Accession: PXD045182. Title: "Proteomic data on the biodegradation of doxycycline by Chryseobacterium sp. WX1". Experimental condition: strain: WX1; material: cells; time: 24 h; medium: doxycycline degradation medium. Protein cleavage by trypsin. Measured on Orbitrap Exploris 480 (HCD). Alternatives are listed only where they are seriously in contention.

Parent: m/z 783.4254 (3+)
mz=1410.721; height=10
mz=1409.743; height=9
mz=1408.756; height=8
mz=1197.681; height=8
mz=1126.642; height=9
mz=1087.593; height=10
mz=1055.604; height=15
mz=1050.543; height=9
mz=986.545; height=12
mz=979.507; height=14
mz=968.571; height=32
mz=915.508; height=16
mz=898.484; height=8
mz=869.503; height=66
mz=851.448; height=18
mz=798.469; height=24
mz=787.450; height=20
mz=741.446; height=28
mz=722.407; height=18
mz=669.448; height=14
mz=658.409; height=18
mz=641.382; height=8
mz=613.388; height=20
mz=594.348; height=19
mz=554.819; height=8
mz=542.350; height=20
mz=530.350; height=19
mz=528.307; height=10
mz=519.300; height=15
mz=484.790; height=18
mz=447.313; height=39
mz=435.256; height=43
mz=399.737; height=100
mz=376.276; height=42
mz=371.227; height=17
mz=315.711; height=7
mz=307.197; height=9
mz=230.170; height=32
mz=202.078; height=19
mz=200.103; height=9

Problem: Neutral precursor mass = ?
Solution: The expression (m/z − 1.00728) × 3 evaluates to 2347.254 Da.

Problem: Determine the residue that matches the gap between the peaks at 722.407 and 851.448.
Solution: Taking the difference yields 129.041, in agreement with glutamate (E), residue mass 129.043.

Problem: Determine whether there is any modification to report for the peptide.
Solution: Yes. Modification entry: a TMT 6/10/11-plex tag on the N-terminus, oxidation on M17 and a TMT 6/10/11-plex tag on K19.

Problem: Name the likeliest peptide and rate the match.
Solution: (+229.16)-IAQAQGAVSAATAQEQM(+15.99)AK(+229.16)
Chance of being right: 99%

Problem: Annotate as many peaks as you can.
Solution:
mz,ion
376.28,y1
447.31,y2
594.35,y3
722.41,y4
851.45,y5
979.51,y6
1050.54,y7
542.35,b3
613.39,b4
741.45,b5
798.47,b6
869.50,b7
968.57,b8
1055.60,b9
1126.64,b10
1197.68,b11
530.35,y3-CH4SO
658.41,y4-CH4SO
787.45,y5-CH4SO
915.51,y6-CH4SO
986.55,y7-CH4SO
1087.59,y8-CH4SO
200.10,int AQ
230.17,tag ion